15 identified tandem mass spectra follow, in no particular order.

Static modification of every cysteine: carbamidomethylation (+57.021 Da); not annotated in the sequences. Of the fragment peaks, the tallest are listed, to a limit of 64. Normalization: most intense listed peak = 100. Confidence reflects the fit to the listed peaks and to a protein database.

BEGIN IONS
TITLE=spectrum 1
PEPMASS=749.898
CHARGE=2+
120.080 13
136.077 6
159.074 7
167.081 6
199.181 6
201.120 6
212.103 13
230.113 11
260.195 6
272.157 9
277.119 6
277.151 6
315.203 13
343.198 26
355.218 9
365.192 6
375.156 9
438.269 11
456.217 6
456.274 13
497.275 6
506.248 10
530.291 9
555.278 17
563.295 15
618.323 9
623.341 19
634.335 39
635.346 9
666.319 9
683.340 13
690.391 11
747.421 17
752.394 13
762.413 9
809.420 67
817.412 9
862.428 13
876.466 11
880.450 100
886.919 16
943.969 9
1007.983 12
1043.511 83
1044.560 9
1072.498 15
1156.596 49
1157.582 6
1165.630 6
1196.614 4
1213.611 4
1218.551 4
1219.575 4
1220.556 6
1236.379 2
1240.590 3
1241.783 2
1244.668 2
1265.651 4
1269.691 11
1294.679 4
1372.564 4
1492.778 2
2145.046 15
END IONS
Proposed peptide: ASALLYAGESLFTR
Confidence in the match: 99%
Mods: none
Molecular formula: C68H107N17O21
Cleavages seen: 8 of 13
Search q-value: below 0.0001
Residues whose order the peaks leave open: A1-S2, S10-R14
Annotation: y5 623.341; y6 752.394; y7 809.420; y8 880.450; y9 1043.511; y10 1156.596; y11 1269.691; y11++ 635.346; b2 159.074; b3 230.113; b4 343.198; b5 456.274; b7 690.391; y8-H2O 862.428; b3-H2O 212.103; b5-H2O 438.269; a4 315.203; Imm-F 120.080; Imm-Y 136.077

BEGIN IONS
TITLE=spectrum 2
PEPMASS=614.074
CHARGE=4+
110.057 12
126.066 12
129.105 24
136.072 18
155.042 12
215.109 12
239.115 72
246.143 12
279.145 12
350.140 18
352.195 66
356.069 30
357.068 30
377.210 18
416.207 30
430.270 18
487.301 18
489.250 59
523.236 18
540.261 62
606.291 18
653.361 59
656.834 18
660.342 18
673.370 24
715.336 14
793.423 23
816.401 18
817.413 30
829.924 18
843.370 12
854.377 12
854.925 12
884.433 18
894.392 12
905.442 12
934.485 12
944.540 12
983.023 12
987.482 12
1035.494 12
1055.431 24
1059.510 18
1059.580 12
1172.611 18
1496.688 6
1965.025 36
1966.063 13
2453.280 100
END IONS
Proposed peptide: THIHPPLNENKIDKYLYAMR
Confidence in the match: 90%
Mods: none
Molecular formula: C111H173N31O30S
Cleavages seen: 8 of 19
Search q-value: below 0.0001
Residues whose order the peaks leave open: T1-H2, P6-K11, D13-K14, Y15-L16, Y17-R20
Annotation: y4 540.261; y6 816.401; y8 1059.510; y9 1172.611; y15++ 934.485; y16 1965.025; y16++ 983.023; b2 239.115; b3 352.195; b4 489.250; y4-NH3 523.236; parent 2453.280

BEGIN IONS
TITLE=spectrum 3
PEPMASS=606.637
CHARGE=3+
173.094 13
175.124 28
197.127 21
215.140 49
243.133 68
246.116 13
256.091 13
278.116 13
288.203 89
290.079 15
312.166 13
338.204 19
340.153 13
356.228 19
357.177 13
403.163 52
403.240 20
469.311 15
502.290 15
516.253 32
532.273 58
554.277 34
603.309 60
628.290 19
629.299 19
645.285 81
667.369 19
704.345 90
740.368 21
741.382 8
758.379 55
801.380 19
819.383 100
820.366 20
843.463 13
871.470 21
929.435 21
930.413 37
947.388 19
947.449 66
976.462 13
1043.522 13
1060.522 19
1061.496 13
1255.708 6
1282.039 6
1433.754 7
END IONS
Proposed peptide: ELIECILQDTAEDLR
Confidence in the match: 99%
Mods: only the fixed ones
Molecular formula: C76H128N20O29S
Cleavages seen: 9 of 14
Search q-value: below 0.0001
Residues whose order the peaks leave open: E1-L2, I3-C5, E12-D13, L14-R15
Annotation: y2 288.203; y4 532.273; y5 603.309; y6 704.345; y7 819.383; y8 947.449; y9 1060.522; b2 243.133; b5 645.285; b6 758.379; b7 871.470; y7-H2O 801.380; y8-H2O 929.435; y8-NH3 930.413; b3-H2O 338.204; b6-H2O 740.368; a2 215.140; a7 843.463; int. TA 173.094; int. EC 290.079; int. LQD 357.177; int. IEC 403.163

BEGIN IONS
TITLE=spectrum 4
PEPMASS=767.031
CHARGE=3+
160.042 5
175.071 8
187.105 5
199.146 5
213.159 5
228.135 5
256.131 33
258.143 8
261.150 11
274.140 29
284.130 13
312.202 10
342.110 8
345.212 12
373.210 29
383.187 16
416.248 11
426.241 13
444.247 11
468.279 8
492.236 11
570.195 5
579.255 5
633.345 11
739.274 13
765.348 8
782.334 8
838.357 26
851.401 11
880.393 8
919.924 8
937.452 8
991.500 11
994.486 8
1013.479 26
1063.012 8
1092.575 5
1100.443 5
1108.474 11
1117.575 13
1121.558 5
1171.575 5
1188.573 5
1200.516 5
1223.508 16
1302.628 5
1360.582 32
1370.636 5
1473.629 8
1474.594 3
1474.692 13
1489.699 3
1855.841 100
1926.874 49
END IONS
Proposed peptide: SSVVAPGEVLHDNGVVCSCAGGK
Confidence in the match: 99%
Mods: only the fixed ones
Molecular formula: C94H155N29O34S2
Cleavages seen: 12 of 22
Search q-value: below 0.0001
Source protein: Mucin 5B, oligomeric mucus/gel-forming (MUC5B, A0A8W4FBP7)
Position in protein: 709-731
Residues whose order the peaks leave open: P6-G7, E8-V9, N13-V15, S18-K23
Annotation: y6 579.255; y7 739.274; y8 838.357; y11 1108.474; y12 1223.508; y13 1360.582; y14 1473.629; y16++ 851.401; y18 1855.841; y19 1926.874; y20++ 1013.479; y21++ 1063.012; b2 175.071; b3 274.140; b4 373.210; b5 444.247; y2-NH3 187.105; y18-NH3++ 919.924; b3-H2O 256.131; b5-H2O 426.241; a4 345.212; a5 416.248; int. VV 199.146; int. VL 213.159

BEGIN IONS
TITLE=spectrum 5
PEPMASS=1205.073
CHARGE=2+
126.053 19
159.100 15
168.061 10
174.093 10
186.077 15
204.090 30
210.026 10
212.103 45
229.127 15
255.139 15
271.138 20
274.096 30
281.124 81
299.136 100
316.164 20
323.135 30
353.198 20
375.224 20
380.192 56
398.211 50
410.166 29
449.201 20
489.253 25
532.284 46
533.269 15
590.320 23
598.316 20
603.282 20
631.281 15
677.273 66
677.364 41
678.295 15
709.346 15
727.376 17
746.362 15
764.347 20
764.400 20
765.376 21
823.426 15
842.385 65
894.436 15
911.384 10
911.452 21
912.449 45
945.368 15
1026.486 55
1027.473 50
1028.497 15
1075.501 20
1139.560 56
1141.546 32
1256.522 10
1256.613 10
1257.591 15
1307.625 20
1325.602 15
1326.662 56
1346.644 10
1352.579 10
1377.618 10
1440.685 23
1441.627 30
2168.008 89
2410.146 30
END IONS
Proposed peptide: IEPNSVSLEDWLDFSSTNVEK
Confidence in the match: 90%
Mods: none
Molecular formula: C106H161N25O39
Cleavages seen: 9 of 20
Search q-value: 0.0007
Source protein: Tektin (TEKT1, A0A4X1ULV5)
Position in protein: 207-227
Residues whose order the peaks leave open: I1-S7, L8-E9, D10-W11, T17-N18, V19-K21
Annotation: y3 375.224; y5 590.320; y6 677.364; y7 764.400; y8 911.452; y9 1026.486; y10 1139.560; y12 1440.685; b7 727.376; y7-H2O 746.362; y8-NH3 894.436; y11-H2O 1307.625; y19-NH3++ 1075.501; b7-H2O 709.346; b8-NH3 823.426

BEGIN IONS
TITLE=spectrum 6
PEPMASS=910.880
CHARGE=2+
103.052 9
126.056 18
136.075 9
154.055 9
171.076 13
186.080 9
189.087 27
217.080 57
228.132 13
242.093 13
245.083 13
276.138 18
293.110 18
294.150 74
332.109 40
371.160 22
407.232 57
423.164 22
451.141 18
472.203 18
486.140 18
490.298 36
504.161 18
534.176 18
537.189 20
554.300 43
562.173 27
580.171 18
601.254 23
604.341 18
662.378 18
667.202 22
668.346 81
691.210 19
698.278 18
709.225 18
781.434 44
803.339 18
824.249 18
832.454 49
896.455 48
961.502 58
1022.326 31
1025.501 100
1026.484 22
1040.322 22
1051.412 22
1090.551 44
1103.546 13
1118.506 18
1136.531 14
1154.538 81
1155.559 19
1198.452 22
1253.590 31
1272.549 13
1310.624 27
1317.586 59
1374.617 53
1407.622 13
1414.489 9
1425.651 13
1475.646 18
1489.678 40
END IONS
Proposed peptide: SEDDGYEEDINFLM(ox)K
Confidence in the match: 99%
Mods: oxidation on M14
Molecular formula: C77H113N17O32S
Cleavages seen: 12 of 14
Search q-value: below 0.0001
Residues whose order the peaks leave open: S1-E2, M14-K15
Annotation: y2 294.150; y3 407.232; y4 554.300; y5 668.346; y6 781.434; y7 896.455; y8 1025.501; y9 1154.538; y10 1317.586; y11 1374.617; y12 1489.678; b2 217.080; b3 332.109; b5 504.161; b9 1040.322; y2-H2O 276.138; y7-CH4SO 832.454; y8-CH4SO 961.502; y9-H2O 1136.531; y11-CH4SO 1310.624; y12-CH4SO 1425.651; b5-H2O 486.140; b9-H2O 1022.326; a2 189.087; int. EDIN 472.203; Imm-Y 136.075

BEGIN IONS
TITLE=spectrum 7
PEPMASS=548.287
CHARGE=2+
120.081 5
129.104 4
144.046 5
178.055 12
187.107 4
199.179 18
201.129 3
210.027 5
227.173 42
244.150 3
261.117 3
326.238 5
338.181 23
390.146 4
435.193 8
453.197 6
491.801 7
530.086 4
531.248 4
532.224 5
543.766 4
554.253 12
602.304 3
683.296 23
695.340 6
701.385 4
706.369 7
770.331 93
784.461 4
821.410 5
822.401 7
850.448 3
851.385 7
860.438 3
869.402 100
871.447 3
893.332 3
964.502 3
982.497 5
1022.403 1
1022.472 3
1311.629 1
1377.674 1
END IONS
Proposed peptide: LLVSETDYR
Confidence in the match: 99%
Mods: none
Molecular formula: C48H78N12O17
Cleavages seen: 6 of 8
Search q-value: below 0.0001
Residues whose order the peaks leave open: T6-D7, Y8-R9
Annotation: y2 338.181; y4 554.253; y5 683.296; y6 770.331; y7 869.402; y8 982.497; b2 227.173; b3 326.238; y3-H2O 435.193; y7-H2O 851.385; a2 199.179; int. VS 187.107

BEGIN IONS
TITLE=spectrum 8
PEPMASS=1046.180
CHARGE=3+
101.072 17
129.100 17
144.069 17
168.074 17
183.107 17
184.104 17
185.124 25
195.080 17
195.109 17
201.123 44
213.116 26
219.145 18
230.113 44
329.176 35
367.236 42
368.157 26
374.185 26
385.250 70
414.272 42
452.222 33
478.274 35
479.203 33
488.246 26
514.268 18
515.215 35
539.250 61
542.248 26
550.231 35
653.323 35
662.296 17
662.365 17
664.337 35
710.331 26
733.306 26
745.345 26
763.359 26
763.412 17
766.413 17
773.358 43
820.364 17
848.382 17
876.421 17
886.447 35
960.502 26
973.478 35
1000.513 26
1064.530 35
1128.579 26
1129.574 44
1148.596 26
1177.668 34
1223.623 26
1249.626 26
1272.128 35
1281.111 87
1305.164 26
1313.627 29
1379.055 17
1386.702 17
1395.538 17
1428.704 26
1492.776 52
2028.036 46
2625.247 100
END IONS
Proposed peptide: LAVTQPNSSFFAGM(ox)LEGELNKLSFSSM(ox)AK
Confidence in the match: 90%
Mods: oxidation on M14 and oxidation on M27
Molecular formula: C138H218N34O45S2
Cleavages seen: 7 of 28
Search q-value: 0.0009
Residues whose order the peaks leave open: L1-T4, Q5-L19, N20-K21, S23-F24, M27-K29
Annotation: y4 452.222; y5 539.250; y7 773.358; y8 886.447; y10 1128.579; b4 385.250; b26++ 1386.702; y2-NH3 201.123; y11-CH4SO 1177.668; y14-CH4SO 1492.776; y19-CH4SO 2028.036; b4-H2O 367.236; Imm-Q 101.072

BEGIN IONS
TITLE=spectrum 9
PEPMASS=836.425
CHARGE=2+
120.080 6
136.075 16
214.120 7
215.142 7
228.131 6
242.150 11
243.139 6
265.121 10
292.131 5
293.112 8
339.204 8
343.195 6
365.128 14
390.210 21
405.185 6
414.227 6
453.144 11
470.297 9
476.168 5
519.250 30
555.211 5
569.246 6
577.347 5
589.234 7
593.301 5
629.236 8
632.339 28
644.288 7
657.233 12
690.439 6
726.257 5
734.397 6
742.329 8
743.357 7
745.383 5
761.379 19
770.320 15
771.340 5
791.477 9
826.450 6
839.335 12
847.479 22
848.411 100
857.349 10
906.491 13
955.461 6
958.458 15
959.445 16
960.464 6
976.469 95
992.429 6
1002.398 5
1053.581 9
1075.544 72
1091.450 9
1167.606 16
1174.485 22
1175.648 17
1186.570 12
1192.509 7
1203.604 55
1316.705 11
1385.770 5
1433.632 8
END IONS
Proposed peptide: VNYQNFDTLLAAFR
Confidence in the match: 90%
Mods: none
Molecular formula: C77H114N20O22
Cleavages seen: 7 of 13
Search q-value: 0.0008
Residues whose order the peaks leave open: V1-N2, Y3-Q4, L10-R14
Annotation: y5 577.347; y6 690.439; y7 791.477; y8 906.491; y9 1053.581; y10 1167.606; b2 214.120; Imm-F 120.080; Imm-Y 136.075

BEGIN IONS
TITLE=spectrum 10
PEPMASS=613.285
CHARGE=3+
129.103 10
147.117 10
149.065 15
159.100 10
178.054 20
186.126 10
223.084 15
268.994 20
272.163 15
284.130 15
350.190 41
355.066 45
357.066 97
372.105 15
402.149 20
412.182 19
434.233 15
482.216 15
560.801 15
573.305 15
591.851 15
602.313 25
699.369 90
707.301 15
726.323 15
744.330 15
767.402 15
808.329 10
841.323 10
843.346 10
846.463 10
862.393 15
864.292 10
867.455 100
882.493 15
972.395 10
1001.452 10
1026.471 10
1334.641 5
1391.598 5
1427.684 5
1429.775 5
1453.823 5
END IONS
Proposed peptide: (pyro)-QATQGDCNIPAPPATDAK
Confidence in the match: 90%
Mods: cyclisation to pyroglutamate on the N-terminus
Molecular formula: C76H120N22O29S
Cleavages seen: 5 of 17
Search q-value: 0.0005
Source protein: Diazepam-binding inhibitor-like 5 (A0A4X1U377)
Position in protein: 34-51
Residues whose order the peaks leave open: Q1-Q4, G5-I9, P10-A11, P13-A14, T15-K18
Annotation: y4 434.233; y6 602.313; y7 699.369; y7++ 350.190; y9 867.455; b4 412.182; y1-H2O 129.103

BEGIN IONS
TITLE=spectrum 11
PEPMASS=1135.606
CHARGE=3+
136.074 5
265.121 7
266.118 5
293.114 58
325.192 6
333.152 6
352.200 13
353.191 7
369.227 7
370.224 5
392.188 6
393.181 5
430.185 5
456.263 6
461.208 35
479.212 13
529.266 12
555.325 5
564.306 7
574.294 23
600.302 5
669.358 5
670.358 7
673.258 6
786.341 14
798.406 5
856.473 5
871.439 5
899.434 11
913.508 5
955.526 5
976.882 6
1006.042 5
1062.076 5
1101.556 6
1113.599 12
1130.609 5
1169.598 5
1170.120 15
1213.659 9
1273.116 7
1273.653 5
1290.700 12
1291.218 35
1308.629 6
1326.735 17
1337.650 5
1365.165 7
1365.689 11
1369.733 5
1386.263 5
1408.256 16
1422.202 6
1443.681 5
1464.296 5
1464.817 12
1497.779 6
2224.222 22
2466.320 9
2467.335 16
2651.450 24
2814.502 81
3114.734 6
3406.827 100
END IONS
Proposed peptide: YEVSIYALKDTLTSRPAQGVVTTLENVSPPR
Confidence in the match: 90%
Mods: none
Molecular formula: C151H246N40O49
Cleavages seen: 11 of 30
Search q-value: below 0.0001
Residues whose order the peaks leave open: Y1-E2, I5-L8, K9-T13, S14-V21, T22-L24, P29-R31
Annotation: y3 369.227; y4 456.263; y5 555.325; y6 669.358; y7 798.406; y10 1113.599; y23 2466.320; b2 293.114; b3 392.188; b4 479.212; b13 1497.779; y3-NH3 352.200; b4-H2O 461.208; b5-H2O 574.294; a2 265.121; Imm-Y 136.074; y23 13C 2467.335

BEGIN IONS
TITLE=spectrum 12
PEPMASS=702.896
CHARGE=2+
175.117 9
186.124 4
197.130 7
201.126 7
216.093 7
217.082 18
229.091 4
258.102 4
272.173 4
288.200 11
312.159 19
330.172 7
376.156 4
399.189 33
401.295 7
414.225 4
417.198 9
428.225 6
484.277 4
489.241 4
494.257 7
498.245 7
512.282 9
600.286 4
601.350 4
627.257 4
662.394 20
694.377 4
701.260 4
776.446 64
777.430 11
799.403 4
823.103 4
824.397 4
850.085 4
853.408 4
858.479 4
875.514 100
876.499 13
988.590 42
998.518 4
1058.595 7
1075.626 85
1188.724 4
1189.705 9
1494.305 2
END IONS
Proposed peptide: TDLSLAVSSSRLR
Confidence in the match: 99%
Mods: none
Molecular formula: C58H105N19O21
Cleavages seen: 6 of 12
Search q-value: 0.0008
Residues whose order the peaks leave open: T1-D2, A6-R11
Annotation: y1 175.117; y2 288.200; y8 875.514; y9 988.590; y10 1075.626; y11 1188.724; b2 217.082; b3 330.172; b4 417.198; y5-NH3 601.350; y8-NH3 858.479; y10-NH3 1058.595; b3-H2O 312.159; b4-H2O 399.189; parent-NH3++ 694.377; int. LS 201.126

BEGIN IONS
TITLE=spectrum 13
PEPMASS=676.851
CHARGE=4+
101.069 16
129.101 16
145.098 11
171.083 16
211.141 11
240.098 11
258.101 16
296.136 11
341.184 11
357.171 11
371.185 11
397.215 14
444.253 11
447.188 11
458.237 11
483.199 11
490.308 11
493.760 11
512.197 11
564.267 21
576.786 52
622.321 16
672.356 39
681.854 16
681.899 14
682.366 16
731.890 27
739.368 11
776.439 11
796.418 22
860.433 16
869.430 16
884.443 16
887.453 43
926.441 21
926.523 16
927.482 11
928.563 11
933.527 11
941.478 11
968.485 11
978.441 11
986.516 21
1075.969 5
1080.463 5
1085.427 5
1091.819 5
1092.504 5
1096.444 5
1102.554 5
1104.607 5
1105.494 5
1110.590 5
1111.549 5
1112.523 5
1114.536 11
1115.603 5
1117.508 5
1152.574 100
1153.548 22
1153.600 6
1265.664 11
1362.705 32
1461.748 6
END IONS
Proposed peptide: KISDIDSQVQEVPLPESFKPEYR
Confidence in the match: 90%
Mods: none
Molecular formula: C121H190N30O40
Cleavages seen: 9 of 22
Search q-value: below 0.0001
Source protein: Sperm equatorial segment protein 1 (SPESP1, D5K893)
Position in protein: 215-237
Residues whose order the peaks leave open: K1-D4, I5-D6, S7-Q8, Q10-E11, P15-K19, P20-R23
Annotation: y4 564.267; y9 1152.574; y9++ 576.786; y10 1265.664; y11 1362.705; y11++ 681.854; y12 1461.748; b4 444.253; b6 672.356; b8 887.453; b9 986.516; b9++ 493.760; b11++ 622.321; b8-H2O 869.430; b20-H2O++ 1110.590; Imm-Q 101.069

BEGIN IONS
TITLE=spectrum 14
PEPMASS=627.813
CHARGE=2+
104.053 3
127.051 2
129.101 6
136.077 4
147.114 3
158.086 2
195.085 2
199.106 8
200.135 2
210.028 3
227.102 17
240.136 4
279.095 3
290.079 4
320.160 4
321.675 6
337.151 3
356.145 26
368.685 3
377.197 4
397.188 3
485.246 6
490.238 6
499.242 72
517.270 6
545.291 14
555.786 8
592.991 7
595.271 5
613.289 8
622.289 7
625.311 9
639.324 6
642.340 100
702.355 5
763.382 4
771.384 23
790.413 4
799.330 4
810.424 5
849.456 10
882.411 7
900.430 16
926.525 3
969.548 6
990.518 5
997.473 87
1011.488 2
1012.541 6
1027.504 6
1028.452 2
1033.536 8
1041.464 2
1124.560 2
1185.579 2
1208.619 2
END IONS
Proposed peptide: GSLPEEPPAMAR
Confidence in the match: 99%
Mods: none
Molecular formula: C53H87N15O18S
Cleavages seen: 7 of 11
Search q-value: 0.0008
Residues whose order the peaks leave open: G1-S2, P8-A9, M10-R12
Annotation: y3 377.197; y5 545.291; y6 642.340; y6++ 321.675; y7 771.384; y8 900.430; y9 997.473; y9++ 499.242; y10++ 555.786; b6 613.289; y6-NH3 625.311; y8-H2O 882.411; y9-H2O++ 490.238; b2-H2O 127.051; b3-H2O 240.136; b6-H2O 595.271; int. PE-CO 199.106; int. PE 227.102; int. PEE 356.145; Imm-M 104.053

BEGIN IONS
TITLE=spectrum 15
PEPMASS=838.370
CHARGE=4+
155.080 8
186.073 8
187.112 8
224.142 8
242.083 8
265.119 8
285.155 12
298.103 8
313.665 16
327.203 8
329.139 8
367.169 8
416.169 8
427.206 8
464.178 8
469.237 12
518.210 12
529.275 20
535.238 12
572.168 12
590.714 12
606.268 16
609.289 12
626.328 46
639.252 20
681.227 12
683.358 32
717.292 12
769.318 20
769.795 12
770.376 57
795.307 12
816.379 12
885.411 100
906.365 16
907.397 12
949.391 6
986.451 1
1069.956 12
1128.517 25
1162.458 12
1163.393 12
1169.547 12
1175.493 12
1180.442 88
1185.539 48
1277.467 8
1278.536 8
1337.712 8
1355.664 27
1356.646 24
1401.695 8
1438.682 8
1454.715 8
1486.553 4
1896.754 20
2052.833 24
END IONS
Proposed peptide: NCHCHIGWDPPYCAQVGIGGSVDSGPPQER
Confidence in the match: 90%
Mods: only the fixed ones
Molecular formula: C141H208N44O46S3
Cleavages seen: 14 of 29
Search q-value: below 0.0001
Residues whose order the peaks leave open: N1-C4, H5-D9, P11-Y12, C13-Q15, G20-V22, P27-R30
Annotation: y4 529.275; y5 626.328; y5++ 313.665; y6 683.358; y7 770.376; y8 885.411; y11 1128.517; y12 1185.539; y14 1355.664; y15 1454.715; b4 572.168; b9 1180.442; b9++ 590.714; b10++ 639.252; b12++ 769.318; b15 1896.754; b17 2052.833; y5-NH3 609.289; b9-NH3 1163.393; b21-NH3++ 1175.493; int. QVG 285.155; int. VGIG 327.203; int. PPYC 518.210

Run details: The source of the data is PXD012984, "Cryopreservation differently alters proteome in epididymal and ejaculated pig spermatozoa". Organism: Sus scrofa domesticus. The proteins underwent trypsin digestion. Acquisition was done on TripleTOF 5600.